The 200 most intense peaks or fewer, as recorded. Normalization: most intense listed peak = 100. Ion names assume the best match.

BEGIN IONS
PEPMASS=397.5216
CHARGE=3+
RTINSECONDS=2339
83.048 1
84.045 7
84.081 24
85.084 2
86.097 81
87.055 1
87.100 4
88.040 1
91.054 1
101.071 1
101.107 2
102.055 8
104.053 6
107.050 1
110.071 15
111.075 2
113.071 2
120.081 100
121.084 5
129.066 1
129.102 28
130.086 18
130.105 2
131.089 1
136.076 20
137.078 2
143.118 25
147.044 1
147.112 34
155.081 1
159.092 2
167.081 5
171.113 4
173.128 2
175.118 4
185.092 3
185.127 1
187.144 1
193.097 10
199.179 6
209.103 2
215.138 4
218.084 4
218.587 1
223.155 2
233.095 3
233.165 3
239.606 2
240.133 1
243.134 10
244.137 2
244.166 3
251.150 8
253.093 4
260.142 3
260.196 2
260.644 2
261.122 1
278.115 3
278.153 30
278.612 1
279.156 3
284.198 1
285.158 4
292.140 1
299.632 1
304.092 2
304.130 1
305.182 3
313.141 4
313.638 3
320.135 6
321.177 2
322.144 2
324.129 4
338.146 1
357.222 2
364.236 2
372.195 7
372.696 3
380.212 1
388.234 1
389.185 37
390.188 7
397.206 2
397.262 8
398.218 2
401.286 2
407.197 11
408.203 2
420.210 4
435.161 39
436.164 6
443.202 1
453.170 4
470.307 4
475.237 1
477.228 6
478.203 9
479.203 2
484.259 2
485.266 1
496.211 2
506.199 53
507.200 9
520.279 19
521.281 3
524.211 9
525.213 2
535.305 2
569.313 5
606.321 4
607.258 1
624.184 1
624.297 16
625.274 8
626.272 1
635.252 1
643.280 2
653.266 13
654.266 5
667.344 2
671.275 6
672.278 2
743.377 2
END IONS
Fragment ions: 84.05 [E-H2O immonium], 84.08 [K-NH3 immonium], 85.08 [K-NH3 immonium 13C], 86.10 [L/I immonium], 87.10 [L/I immonium 13C], 88.04 [D immonium], 101.11 [K immonium], 102.06 [a1], 104.05 [M immonium], 110.07 [H immonium], 111.08 [H immonium 13C], 120.08 [F immonium], 121.08 [F immonium 13C], 129.10 [y1-H2O], 130.09 [y1-NH3], 130.11 [y1-H2O 13C], 131.09 [y1-NH3 13C], 147.11 [y1], 209.10 [int AH], 215.14 [int LE-CO], 218.08 [b4-H2O++], 218.59 [b4-H2O++ 13C], 243.13 [int LE], 244.14 [int LE 13C], 253.09 [int HD], 260.14 [y2-H2O], 261.12 [y2-NH3], 278.15 [y2], 279.16 [y2 13C], 320.14 [b3-H2O], 324.13 [int AHD], 338.15 [b3], 389.19 [y3-H2O], 390.19 [y3-H2O 13C], 407.20 [y3], 408.20 [y3 13C], 435.16 [b4-H2O], 436.16 [b4-H2O 13C], 453.17 [b4], 496.21 [a5], 506.20 [b5-H2O], 507.20 [b5-H2O 13C], 520.28 [y4], 521.28 [y4 13C], 524.21 [b5], 525.21 [b5 13C], 643.28 [a6], 653.27 [b6-H2O], 654.27 [b6-H2O 13C], 667.34 [y5], 671.28 [b6], 672.28 [b6 13C]
Best candidate: EAHDAFLEMK (confidence 85%) or EAHDAFIEMK (confidence 15%)
I/L variants: identical fragment masses.
PTMs: none | Molecular formula: C52H79N13O17S | Calculated monoisotopic mass: 1189.5438 Da | Precursor mass error: -0.7 ppm | Intensity explained: 72% | Backbone bonds with an ion: 7 of 9 | Order not shown by the fragments: E1-H3

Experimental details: The sample analysed here came from Maribacter sp. MAR_2009_72. The enzyme used for digestion was trypsin. Spectra were acquired by HCD fragmentation; the instrument was Q Exactive HF.